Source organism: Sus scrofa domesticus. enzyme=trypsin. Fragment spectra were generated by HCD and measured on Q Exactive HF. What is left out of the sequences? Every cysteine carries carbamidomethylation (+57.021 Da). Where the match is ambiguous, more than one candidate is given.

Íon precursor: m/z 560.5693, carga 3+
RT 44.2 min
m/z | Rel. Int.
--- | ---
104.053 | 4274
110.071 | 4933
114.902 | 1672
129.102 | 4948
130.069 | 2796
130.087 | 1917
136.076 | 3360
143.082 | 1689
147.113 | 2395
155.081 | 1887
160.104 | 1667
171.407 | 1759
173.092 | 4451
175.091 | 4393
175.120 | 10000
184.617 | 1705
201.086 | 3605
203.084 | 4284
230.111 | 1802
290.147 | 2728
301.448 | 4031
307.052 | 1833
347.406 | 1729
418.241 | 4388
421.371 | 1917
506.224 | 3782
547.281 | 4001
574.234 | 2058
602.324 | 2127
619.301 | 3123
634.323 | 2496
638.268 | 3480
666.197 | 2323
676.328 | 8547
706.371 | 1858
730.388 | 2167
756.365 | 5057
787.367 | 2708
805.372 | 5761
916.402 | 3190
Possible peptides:
- MATTGAACCHLSEDR | 99%
Mods: only the fixed ones
Calculated monoisotopic mass: 1678.6862 Da
Precursor error: -0.1 ppm
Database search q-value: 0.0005
Order not fixed by the main ion series: M1-A2, G5-A6, A7-C8, S12-E13
Labelled peaks: 104.05 -> imm. M; 110.07 -> imm. H; 175.09 -> a2; 175.12 -> y1; 203.08 -> b2; 290.15 -> y2; 506.22 -> y4; 574.23 -> y9^2; 619.30 -> y5; 638.27 -> y11^2; 756.37 -> y6; 916.40 -> y7
Probable co-eluting peptide: EALEEETAAR (2+, m/z 559.77): 201.09 -> b2; 418.24 -> y4; 547.28 -> y5; 676.33 -> y6; 805.37 -> y7